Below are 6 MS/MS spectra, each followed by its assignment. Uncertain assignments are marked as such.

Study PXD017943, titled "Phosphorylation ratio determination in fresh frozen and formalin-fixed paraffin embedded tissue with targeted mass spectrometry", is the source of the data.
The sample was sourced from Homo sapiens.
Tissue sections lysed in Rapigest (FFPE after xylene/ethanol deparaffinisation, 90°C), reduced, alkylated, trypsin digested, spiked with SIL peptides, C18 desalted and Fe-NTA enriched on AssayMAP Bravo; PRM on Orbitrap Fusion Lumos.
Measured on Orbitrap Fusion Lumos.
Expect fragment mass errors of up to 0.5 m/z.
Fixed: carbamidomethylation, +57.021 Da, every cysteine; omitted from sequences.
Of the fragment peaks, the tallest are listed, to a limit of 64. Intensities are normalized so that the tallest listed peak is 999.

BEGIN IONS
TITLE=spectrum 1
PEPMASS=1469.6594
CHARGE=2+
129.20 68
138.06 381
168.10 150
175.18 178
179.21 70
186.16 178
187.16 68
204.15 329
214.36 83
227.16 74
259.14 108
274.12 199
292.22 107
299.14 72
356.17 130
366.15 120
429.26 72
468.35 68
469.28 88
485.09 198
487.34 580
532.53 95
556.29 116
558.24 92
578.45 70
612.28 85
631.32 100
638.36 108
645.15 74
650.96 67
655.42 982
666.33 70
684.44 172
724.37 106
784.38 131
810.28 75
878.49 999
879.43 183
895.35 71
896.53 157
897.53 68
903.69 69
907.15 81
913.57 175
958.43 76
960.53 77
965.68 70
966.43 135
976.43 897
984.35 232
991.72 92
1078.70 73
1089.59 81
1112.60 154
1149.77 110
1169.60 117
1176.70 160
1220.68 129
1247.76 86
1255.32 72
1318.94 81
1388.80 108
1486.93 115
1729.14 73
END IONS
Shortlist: {"LGEEPEEEAQGPDAPAAASLPGS(+79.97)PAPSQR": 0.99}
Precursor neutral mass: 2937.304 Da
Peak annotations: 175.18 y1; 429.26 b4; 469.28 y4-H2O; 487.34 y4; 558.24 y5; 638.36 y6-NH3 or b6-NH3; 655.42 y6; 724.37 y7-H3PO4; 784.38 b7; 878.49 y9-H3PO4; 879.43 y8; 895.35 b8-H2O; 913.57 b8; 958.43 y9-H2O; 966.43 b9-H2O; 976.43 y9; 984.35 b9; 991.72 y10-H3PO4; 1078.70 y11-H3PO4; 1089.59 y10; 1112.60 b10; 1149.77 y12-H3PO4; 1169.60 b11; 1176.70 y11; 1220.68 y13-H3PO4; 1247.76 y12; 1388.80 y15-H3PO4; 1486.93 y15

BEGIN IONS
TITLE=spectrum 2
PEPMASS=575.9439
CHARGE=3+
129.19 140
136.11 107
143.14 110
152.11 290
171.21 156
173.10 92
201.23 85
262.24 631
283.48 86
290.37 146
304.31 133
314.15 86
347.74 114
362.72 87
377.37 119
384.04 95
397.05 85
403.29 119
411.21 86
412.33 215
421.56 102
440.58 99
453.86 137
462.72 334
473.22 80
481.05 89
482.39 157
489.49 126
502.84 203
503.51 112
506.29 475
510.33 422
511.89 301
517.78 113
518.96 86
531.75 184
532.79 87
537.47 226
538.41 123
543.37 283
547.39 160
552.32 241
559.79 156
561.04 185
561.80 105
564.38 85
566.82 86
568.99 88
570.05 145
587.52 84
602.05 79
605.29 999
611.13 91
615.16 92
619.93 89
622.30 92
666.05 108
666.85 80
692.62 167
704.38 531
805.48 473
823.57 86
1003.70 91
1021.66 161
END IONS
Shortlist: {"IGS(+79.97)GRSSPVTVNQTDK": 0.60, "IGSGRSS(+79.97)PVTVNQTDK": 0.35, "IGSGRS(+79.97)SPVTVNQTDK": 0.05}
These differ only in where the modification sits.
Precursor neutral mass: 1724.810 Da
Peak annotations for the first candidate: 129.19 y1-H2O; 143.14 a2; 171.21 b2; 262.24 y2; 362.72 b8-H3PO4(2+); 462.72 b10-H3PO4(2+); 502.84 b10-H2O(2+); 511.89 b10(2+); 543.37 precursor-H3PO4(3+); 552.32 b11-H2O(2+); 605.29 y5; 704.38 y6; 805.48 y7

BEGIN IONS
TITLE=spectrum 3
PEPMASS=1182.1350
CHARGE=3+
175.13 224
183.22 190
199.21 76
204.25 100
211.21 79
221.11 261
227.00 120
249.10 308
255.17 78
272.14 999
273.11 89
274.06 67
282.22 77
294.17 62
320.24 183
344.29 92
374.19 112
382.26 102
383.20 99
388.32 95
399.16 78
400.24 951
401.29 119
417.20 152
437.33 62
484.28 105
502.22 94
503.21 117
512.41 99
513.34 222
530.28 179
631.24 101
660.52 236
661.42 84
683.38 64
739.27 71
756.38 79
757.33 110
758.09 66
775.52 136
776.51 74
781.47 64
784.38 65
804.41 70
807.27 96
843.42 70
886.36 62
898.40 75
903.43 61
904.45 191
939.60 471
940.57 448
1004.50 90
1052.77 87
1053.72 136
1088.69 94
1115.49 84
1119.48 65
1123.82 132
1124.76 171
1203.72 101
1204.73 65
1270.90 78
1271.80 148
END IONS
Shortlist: unidentified
Precursor neutral mass: 3543.383 Da

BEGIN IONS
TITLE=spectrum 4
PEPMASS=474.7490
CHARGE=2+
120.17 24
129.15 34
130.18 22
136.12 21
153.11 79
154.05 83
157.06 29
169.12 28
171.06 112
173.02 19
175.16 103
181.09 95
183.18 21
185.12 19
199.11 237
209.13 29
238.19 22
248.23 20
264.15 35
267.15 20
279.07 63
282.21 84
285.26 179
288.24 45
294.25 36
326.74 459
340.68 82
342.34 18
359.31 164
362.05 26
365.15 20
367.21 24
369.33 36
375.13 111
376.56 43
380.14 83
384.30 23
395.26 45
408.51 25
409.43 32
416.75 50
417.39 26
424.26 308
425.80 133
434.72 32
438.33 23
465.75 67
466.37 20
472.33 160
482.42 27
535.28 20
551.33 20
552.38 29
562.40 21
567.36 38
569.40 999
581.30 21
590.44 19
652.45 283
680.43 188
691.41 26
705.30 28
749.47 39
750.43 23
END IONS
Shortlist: {"TPT(+79.97)PLALR": 0.98}
Precursor neutral mass: 947.483 Da
Peak annotations: 171.06 a2; 175.16 y1; 181.09 b2-H2O; 199.11 b2; 282.21 b3-H3PO4; 285.26 y5(2+); 288.24 y2; 326.74 y6-H3PO4(2+); 359.31 y3; 362.05 b3-H2O; 380.14 b3; 424.26 y7(2+); 425.80 precursor-H3PO4(2+); 472.33 y4; 552.38 y5-NH3; 569.40 y5; 652.45 y6-H3PO4; 749.47 y7-H3PO4

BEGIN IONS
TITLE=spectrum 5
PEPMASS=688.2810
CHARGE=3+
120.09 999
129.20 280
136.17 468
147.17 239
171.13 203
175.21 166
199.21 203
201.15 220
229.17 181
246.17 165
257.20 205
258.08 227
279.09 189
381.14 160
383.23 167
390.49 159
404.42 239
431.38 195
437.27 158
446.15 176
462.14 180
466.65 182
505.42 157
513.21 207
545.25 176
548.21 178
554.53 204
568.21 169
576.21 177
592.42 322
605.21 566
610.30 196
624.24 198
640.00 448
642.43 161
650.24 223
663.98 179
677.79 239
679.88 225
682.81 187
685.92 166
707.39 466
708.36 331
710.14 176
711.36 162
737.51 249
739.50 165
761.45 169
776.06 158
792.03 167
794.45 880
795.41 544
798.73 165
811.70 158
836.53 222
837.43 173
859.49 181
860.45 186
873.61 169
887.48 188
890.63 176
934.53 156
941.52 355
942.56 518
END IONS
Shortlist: {"ESS(+79.97)PLYS(+79.97)PTFSDSTSAVK": 0.45, "ES(+79.97)SPLYS(+79.97)PTFSDSTSAVK": 0.25, "ESS(+79.97)PLYSPT(+79.97)FSDSTSAVK": 0.10, "ES(+79.97)S(+79.97)PLYSPTFSDSTSAVK": 0.05}
These differ only in where the modification sits.
Precursor neutral mass: 2061.821 Da
Peak annotations for the first candidate: 120.09 imm. F; 129.20 y1-H2O; 136.17 imm. Y; 147.17 y1; 229.17 y2-NH3; 246.17 y2; 383.23 b4-H3PO4; 404.42 y4; 505.42 y5; 592.42 y6; 707.39 y7; 792.03 y14(2+); 794.45 y8; 795.41 y8 iso1; 860.45 b16-H3PO4(2+); 941.52 y9

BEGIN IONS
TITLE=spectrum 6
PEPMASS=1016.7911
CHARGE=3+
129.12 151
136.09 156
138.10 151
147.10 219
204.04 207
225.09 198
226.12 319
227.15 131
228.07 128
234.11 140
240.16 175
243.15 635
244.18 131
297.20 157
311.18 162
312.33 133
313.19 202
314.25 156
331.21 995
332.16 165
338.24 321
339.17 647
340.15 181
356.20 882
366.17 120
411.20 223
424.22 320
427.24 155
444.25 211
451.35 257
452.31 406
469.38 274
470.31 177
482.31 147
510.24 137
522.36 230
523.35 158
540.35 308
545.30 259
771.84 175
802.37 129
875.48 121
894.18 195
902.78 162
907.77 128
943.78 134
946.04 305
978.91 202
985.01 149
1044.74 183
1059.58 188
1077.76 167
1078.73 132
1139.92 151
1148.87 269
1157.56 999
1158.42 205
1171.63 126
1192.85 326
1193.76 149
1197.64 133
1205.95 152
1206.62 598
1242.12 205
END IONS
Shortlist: unassigned
Precursor neutral mass: 3047.351 Da